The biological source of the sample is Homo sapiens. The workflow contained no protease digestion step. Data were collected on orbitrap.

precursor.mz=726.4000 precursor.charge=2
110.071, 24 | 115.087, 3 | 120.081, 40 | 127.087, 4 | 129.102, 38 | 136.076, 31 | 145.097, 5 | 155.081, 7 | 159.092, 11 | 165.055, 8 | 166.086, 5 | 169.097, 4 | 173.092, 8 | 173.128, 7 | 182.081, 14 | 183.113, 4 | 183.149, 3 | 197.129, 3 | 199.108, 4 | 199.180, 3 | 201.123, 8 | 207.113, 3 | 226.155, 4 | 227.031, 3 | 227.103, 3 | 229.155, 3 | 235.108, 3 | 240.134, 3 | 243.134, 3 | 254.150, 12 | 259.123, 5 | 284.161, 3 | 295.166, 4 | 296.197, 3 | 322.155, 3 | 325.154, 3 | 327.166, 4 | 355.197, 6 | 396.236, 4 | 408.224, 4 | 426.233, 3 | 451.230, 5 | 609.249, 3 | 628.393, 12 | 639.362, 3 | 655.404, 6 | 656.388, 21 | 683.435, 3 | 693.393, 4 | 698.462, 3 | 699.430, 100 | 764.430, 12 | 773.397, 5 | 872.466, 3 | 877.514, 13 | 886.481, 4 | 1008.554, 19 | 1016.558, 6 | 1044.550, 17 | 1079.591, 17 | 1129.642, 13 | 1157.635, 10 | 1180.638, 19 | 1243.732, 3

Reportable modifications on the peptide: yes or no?
No modification to report.

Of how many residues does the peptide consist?
13 residues.

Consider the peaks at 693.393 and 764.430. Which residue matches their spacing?
The spacing comes out at 71.037. That corresponds to alanine (A), residue mass 71.037.

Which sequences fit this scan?
ATVTAMIARELLY
Posterior probability: 99%

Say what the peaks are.
immonium Y 136.08, y8 1008.55, y10 1180.64, b10 1044.55, y9 1079.59, y1 182.08, y7 877.51, a11 1129.64, b3-18 254.15, y6 764.43, b11 1157.64, b2 173.09, b2-18 155.08, a10 1016.56, b4-18 355.20, a2 145.10, y2 295.17, y5 693.39, b5-18 426.23

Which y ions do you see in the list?
y1, y2, y5, y6, y7, y8, y9 and y10.